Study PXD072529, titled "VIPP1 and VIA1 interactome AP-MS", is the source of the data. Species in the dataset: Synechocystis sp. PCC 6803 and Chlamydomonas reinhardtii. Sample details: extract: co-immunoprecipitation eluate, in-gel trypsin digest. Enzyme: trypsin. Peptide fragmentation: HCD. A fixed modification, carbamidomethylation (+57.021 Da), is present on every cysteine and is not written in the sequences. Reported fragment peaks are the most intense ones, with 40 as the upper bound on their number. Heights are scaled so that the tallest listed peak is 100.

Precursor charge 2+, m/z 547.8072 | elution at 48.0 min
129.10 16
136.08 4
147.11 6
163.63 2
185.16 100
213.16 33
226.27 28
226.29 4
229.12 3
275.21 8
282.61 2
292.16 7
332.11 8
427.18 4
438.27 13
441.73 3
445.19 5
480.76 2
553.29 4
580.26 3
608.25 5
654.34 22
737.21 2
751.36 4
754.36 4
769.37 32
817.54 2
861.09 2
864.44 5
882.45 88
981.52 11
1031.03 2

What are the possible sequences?
LVLDTDYKK - confident

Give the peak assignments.
129.10 = y1-H2O | 136.08 = Imm-Y | 147.11 = y1 | 185.16 = a2 | 213.16 = b2 | 229.12 = LD internal | 275.21 = y2 | 292.16 = YK internal | 332.11 = DTD internal | 438.27 = y3 | 441.73 = y7++ | 445.19 = LDTD internal | 553.29 = y4 | 654.34 = y5 | 751.36 = y6-H2O | 769.37 = y6 | 864.44 = y7-H2O | 882.45 = y7 | 981.52 = y8